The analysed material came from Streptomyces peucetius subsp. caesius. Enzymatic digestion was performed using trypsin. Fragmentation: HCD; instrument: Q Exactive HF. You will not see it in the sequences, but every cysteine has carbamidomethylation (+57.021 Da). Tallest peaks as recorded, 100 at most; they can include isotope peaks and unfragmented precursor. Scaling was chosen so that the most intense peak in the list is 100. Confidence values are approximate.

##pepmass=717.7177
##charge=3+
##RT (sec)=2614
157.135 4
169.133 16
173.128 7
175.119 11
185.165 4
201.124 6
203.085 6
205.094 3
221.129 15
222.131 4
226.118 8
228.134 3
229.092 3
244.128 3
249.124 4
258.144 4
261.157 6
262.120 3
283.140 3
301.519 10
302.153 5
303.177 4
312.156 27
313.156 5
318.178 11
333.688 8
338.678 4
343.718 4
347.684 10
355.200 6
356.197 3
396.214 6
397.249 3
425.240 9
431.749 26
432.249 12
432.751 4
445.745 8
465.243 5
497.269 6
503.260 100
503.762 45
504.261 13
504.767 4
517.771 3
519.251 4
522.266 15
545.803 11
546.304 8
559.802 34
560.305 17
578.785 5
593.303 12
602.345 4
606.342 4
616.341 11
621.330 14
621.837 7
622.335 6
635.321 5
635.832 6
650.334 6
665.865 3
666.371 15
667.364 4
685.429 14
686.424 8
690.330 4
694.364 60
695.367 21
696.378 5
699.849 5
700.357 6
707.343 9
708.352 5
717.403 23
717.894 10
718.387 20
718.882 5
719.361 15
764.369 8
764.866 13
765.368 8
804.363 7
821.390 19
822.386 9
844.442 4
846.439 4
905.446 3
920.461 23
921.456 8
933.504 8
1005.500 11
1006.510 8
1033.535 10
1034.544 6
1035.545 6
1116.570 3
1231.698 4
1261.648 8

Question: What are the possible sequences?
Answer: LADRTHPVDLLVNNAGFGNK (0.99)

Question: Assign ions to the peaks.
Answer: a2 (157.14) | int NN (229.09) | y2-NH3 (244.13) | y2 (261.16) | int GFG (262.12) | int PVD (312.16) | y3 (318.18) | b6-H2O²⁺ (338.68) | b6²⁺ (347.68) | b7²⁺ (396.21) | int PVDL (425.24) | b8²⁺ (445.75) | y4 (465.24) | b9²⁺ (503.26) | b9²⁺ isotope (503.76) | b9²⁺ 2nd isotope (504.26) | b9²⁺ 3rd isotope (504.77) | y5 (522.27) | b10²⁺ (559.80) | b10²⁺ isotope (560.31) | y6 (593.30) | b11²⁺ (616.34) | b12²⁺ (665.87) | a6 (666.37) | y7-NH3 (690.33) | b6 (694.36) | b6 isotope (695.37) | y7 (707.34) | y7 isotope (708.35) | y8-NH3 (804.36) | y8 (821.39) | y8 isotope (822.39) | y9 (920.46) | y9 isotope (921.46) | b9 (1005.50) | b9 isotope (1006.51) | y10 (1033.54) | y10 isotope (1034.54) | y10 2nd isotope (1035.55) | b11 (1231.70) | y12 (1261.65)

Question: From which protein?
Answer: SDR family oxidoreductase (OGH68_21850, A0ABY6ICB5), residues 73 to 92.

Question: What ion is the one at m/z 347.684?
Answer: The identity of the m/z 347.684 peak is b6²⁺: the first 6 residues (LADRTH), charge 2+.